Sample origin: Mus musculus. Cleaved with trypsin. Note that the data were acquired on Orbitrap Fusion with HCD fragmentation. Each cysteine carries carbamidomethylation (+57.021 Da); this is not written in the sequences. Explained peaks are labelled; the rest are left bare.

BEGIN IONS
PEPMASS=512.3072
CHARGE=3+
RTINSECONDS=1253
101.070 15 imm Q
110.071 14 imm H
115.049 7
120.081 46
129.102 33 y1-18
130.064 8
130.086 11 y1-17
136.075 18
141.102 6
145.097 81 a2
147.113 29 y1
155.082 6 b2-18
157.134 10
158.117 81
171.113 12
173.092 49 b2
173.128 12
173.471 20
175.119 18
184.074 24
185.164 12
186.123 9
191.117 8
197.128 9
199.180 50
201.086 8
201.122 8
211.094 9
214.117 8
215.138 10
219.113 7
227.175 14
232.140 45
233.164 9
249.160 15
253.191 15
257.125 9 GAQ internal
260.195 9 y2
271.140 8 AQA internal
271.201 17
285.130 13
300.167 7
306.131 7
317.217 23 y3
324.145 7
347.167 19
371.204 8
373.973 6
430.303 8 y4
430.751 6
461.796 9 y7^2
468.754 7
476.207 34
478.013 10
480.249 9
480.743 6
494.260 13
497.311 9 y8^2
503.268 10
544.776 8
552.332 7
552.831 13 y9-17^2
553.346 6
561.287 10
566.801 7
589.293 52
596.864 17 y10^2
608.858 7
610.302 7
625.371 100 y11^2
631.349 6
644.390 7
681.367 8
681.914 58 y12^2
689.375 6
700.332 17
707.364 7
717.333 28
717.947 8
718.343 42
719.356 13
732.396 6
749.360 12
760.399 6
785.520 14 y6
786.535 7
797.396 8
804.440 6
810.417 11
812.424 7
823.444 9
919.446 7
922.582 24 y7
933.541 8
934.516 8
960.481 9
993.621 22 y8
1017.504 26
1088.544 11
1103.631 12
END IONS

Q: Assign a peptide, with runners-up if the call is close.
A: TAIGAQAHK[GG]LLGLK (firm, 99%)

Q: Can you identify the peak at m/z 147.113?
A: Peak m/z 147.113 -> y1: the last residue (K), charge 1+.

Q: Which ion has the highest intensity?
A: Ion y11^2 is the peak at m/z 625.371: the last 11 residues (GAQAHKLLGLK), charge 2+.